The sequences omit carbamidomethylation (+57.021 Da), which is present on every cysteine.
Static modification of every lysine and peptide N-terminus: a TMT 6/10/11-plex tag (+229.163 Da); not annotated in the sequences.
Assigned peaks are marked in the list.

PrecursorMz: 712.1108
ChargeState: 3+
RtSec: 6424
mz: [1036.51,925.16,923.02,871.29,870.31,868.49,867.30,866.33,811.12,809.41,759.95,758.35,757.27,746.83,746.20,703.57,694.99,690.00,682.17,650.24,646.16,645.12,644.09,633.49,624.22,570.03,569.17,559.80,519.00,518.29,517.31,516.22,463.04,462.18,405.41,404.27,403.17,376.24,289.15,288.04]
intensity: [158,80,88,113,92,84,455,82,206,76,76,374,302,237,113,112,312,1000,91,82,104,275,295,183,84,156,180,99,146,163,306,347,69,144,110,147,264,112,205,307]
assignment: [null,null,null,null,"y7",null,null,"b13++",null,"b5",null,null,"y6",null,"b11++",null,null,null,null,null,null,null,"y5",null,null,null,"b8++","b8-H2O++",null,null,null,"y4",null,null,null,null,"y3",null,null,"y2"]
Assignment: QPILQLLTQLLQLDIR, probability 99%
Modified residues: only the fixed ones
Molecular formula: C95[13C]4H173N24[15N]O26
Precursor error: +0.8 ppm
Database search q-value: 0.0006
Protein: Condensin complex subunit 1 (NCAPD2, Q15021)
Position in protein: 167-182
Neutral mass: 2133.311 Da
Residues whose order the peaks leave open: Q1-Q5, L6-T8, I15-R16

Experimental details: The biological material was derived from Homo sapiens. Experimental condition: material: cells (streptavidin-enriched proximity-labeled proteins); genotype: doxycycline-inducible AT1R-APEX overexpression; extract: biotin-streptavidin enrichment; method: TMT multiplexed labeling, Orbitrap. Digestion protease: trypsin. Fragmentation was done with CID. Fragments were measured at unit resolution, so match them within 0.5 m/z.